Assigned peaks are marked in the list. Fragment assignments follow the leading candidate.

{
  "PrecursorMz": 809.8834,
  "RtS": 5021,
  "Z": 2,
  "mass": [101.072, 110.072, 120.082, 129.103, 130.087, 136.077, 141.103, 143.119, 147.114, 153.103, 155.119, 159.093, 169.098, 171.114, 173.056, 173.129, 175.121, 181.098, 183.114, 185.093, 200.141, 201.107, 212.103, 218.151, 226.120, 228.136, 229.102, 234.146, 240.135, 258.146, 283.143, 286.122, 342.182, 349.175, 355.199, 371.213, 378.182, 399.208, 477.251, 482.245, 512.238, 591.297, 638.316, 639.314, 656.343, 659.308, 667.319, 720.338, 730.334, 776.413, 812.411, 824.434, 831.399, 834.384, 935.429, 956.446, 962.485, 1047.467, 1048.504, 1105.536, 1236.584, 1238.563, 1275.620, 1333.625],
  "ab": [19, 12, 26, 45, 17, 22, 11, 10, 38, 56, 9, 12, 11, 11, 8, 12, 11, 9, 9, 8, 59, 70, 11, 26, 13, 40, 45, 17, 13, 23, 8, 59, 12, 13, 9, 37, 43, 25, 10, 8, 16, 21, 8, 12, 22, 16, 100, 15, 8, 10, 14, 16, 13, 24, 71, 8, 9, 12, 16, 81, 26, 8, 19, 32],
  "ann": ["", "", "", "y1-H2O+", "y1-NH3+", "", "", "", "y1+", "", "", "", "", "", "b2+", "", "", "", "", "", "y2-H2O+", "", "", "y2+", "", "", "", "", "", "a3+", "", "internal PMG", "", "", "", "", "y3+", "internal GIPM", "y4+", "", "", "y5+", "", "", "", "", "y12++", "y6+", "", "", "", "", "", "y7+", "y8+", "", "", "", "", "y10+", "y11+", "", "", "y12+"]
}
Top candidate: N[+0.9840]GIPMGITNENVC[+57.0215]AK 0.98
Molecular formula: C66H111N19O24S2 | Cleavages seen: 12 of 14 | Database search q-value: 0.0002 | Protein match: acetyl-CoA C-acyltransferase (FOX3, Q5AJ90) | Location: 155-169 | Precursor neutral mass: 1617.752 Da

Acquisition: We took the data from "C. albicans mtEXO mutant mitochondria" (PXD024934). organism=Candida albicans. Enzyme used for proteolysis: trypsin. Instrument: LTQ Orbitrap Elite (fragmentation by HCD).